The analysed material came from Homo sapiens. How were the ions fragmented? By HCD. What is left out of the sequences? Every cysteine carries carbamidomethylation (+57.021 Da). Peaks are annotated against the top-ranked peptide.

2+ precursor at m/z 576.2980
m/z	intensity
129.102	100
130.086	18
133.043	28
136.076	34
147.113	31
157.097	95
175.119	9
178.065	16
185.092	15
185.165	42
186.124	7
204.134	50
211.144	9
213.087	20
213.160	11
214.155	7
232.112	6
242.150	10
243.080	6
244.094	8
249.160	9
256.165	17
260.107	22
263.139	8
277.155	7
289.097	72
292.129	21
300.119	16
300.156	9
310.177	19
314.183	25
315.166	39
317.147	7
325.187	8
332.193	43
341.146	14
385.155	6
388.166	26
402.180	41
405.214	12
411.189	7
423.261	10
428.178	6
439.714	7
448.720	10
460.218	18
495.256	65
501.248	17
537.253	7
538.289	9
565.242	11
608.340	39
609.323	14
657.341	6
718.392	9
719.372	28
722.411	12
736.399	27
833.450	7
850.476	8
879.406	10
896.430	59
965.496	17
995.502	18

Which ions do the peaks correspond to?
147.113 (y1 +K), 204.134 (y2 +G), 332.193 (y3 +Q), 495.256 (y4 +Y), 608.340 (y5 +L), 736.399 (y6 +Q), 896.430 (y7 +C), 448.720 (y7^2), 995.502 (y8 +V), 157.097 (b1 +(+43.01)-L), 256.165 (b2 +V), 657.341 (b5 +CQL), 130.086 (y1-17), 186.124 (y2-18), 314.183 (y3-18), 315.166 (y3-17), 719.372 (y6-17), 879.406 (y7-17), 129.102 (a1), 214.155 (internal QL-28), 232.112 (internal VC-28), 242.150 (internal QL), 249.160 (internal LY-28), 260.107 (internal VC), 277.155 (internal LY), 289.097 (internal CQ), 292.129 (internal YQ), 388.166 (internal VCQ), 402.180 (internal CQL), 405.214 (internal QLY), 501.248 (internal VCQL), 565.242 (internal CQLY), 133.043 (immonium C(cam)), 136.076 (immonium Y)

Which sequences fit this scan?
(+43.01)-LVCQLYQGK
Match confidence: 99%
Further peaks fit a co-eluting peptide: SPDQLADLYK [z=2] - 185.092 (b2), 300.119 (b3), 310.177 (y2), 423.261 (y3), 428.178 (b4), 538.289 (y4), 609.323 (y5), 722.411 (y6), 965.496 (y8)